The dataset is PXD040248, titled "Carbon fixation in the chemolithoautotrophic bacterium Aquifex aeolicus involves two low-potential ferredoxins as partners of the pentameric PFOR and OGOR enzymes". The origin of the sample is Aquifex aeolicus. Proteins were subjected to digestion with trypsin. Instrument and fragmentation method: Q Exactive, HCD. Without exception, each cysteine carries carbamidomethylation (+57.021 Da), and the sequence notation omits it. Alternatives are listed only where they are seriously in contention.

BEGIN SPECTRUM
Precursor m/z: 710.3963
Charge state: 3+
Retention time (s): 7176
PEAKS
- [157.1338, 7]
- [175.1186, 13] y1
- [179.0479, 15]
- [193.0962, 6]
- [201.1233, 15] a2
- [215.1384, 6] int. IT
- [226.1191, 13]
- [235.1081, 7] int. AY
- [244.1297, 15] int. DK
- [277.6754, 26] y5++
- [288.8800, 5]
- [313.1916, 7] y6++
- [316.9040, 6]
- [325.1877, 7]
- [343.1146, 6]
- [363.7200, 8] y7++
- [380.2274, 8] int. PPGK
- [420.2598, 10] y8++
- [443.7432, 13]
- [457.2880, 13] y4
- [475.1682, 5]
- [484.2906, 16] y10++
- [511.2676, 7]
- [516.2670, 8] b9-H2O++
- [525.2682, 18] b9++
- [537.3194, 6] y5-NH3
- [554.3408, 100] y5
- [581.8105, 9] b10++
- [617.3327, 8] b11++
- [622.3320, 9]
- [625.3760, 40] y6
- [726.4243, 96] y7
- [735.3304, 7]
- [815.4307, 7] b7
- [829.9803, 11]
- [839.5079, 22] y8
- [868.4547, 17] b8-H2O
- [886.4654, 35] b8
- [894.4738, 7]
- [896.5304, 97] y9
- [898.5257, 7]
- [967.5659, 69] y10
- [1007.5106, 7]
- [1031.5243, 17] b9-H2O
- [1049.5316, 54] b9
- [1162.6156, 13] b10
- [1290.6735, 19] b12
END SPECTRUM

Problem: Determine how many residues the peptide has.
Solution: It contains 20 residues.

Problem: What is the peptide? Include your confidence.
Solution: EVDKPVFAYIAGITAPPGKR - very high, 99%